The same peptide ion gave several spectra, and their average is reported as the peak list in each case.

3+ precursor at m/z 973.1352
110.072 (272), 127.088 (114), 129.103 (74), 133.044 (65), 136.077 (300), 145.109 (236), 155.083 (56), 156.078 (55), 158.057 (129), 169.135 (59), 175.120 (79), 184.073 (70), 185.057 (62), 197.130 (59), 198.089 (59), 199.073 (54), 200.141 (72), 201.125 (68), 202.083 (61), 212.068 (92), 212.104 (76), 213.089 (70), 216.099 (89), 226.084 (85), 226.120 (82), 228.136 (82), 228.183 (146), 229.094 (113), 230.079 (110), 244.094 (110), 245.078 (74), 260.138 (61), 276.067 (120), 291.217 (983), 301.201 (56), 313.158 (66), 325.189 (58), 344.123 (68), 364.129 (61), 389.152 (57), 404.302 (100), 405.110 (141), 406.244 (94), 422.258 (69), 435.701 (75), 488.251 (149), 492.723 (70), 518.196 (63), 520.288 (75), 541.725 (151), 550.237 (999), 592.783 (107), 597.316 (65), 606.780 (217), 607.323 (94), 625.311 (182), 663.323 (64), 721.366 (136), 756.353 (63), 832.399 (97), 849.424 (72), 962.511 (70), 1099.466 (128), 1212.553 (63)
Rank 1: (+144.10)-DVEHMNNDIIIC(+57.02)DELLQNSNDK(+144.10) (0.99)
Mods: an iTRAQ 4-plex tag on the N-terminus, carbamidomethylation on C12 and an iTRAQ 4-plex tag on K22 | Bonds covered: 16 of 21 | Order taken from the database: V2-E3, I11-L15
Identified fragments: 110.07 is imm. H | 133.04 is imm. C(cam) | 145.11 is tag ion | 184.07 is int NS-H2O | 202.08 is int NS | 229.09 is int NN | 230.08 is int ND | 245.08 is int DE | 260.14 is b1+ | 276.07 is int C(+57.02)D | 291.22 is y1+ | 313.16 is b4++ | 344.12 is int NND | 389.15 is int IC(+57.02)D | 405.11 is int C(+57.02)DE | 406.24 is y2+ | 435.70 is b6++ | 488.25 is b3+ | 492.72 is b7++ | 518.20 is int IC(+57.02)DE | 520.29 is y3+ | 541.73 is b8-NH3++ | 550.24 is b8++ | 597.32 is a4+ | 606.78 is b9++ | 607.32 is y4+ | 625.31 is b4+ | 663.32 is b10++ | 721.37 is y5+ | 756.35 is b5+ | 832.40 is y6-NH3+ | 849.42 is y6+ | 962.51 is y7+ | 1099.47 is b8+ | 1212.55 is b9+

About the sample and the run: Sample species: Plasmodium falciparum. Precursors were fragmented using HCD.